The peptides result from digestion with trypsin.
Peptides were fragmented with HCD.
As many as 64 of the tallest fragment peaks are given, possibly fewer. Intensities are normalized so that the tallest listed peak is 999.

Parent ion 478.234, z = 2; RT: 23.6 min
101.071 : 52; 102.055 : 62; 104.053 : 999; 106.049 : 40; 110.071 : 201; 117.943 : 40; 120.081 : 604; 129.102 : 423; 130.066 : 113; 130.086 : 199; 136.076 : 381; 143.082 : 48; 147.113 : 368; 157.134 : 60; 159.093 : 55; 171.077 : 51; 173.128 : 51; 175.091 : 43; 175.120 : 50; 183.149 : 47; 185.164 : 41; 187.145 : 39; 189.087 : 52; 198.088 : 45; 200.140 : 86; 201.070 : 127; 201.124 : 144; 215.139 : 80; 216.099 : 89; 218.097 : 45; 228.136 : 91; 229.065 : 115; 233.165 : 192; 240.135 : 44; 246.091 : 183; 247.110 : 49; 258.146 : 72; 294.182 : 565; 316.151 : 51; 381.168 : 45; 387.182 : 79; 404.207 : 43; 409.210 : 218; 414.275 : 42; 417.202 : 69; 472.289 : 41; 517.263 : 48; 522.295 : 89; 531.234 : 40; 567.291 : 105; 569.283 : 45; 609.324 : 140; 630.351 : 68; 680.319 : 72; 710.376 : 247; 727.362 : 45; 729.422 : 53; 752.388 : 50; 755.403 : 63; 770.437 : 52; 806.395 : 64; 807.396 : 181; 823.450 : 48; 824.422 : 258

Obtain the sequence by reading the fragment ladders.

Taking the precursor at m/z 478.234 with its charge of 2+, we get a neutral mass of 954.453 Da.

y series from the C-terminal end, starting value H2O + H+ (19.018):
y1 147.113: +128.095 = K
y2 294.182: +147.069 = F
y3 409.210: +115.028 = D
y4 522.295: +113.085 = L/I
y5 609.324: +87.029 = S
y6 710.376: +101.052 = T
y7 824.422: +114.046 = N
Mass difference, last y ion to MH+: 131.04 = M

Peptide matched to the spectrum: MNTSIDFK, computed mass 954.448 Da. The ladders do not distinguish L from I.

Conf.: confident
Assigned peaks: {"104.053": "imm M", "120.081": "imm F", "129.102": "y1-18", "130.086": "y1-17", "147.113": "y1", "171.077": "int(TS-18)", "173.128": "int(SI-28)", "189.087": "int(TS)", "198.088": "int(NT-18)", "201.124": "int(SI)", "216.099": "int(NT)", "218.097": "a2", "229.065": "b2-17", "246.091": "b2", "294.182": "y2", "316.151": "int(SID)", "409.210": "y3", "417.202": "int(TSID)", "522.295": "y4", "609.324": "y5", "710.376": "y6", "807.396": "y7-17", "824.422": "y7"}